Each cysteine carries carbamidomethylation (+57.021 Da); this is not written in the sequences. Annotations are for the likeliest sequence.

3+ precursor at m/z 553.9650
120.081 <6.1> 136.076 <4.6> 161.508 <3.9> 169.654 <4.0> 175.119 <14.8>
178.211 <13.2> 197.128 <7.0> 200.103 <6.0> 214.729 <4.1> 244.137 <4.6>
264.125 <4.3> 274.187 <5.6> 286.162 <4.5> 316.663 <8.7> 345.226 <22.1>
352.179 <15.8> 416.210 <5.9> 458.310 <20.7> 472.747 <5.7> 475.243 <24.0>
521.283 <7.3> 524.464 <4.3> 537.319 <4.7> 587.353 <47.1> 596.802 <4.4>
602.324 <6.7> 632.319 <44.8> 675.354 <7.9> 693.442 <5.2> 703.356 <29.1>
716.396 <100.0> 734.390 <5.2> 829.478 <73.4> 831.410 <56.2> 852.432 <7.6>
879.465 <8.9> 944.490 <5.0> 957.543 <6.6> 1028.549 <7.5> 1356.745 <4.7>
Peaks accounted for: 175.119 y_1, 274.187 y_2, 345.226 y_3, 458.310 y_4, 587.353 y_5, 716.396 y_6, 829.478 y_7, 957.543 y_8, 244.137 b_2, 632.319 b_5, 316.663 b_5^2, 703.356 b_6, 352.179 b_6^2, 831.410 b_7, 416.210 b_7^2, 944.490 b_8, 472.747 b_8^2, 734.390 b_13-H2O^2, 675.354 a_6, 200.103 int QA, 136.076 imm. Y
Leading candidate: SRPYQAQLEEIAVR
Est. probability: 0.99
Chemical formula: C72H118N22O23; Monoisotopic mass: 1658.8740 Da; Intensity explained: 79%; Bonds covered: 10 of 13; Residues the ladder does not order: S1-R2, P3-Q5

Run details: The study covers Spodoptera frugiperda and Trichoplusia ni. The sample: strain: High Five; material: cells; extract: tryptic peptides, high pH reversed-phase prefractionated; method: MaxQuant Andromeda peak list, HCD FTMS. Enzyme used for proteolysis: trypsin. Where isotope peaks gave a fragment's charge, it was converted to its singly charged m/z.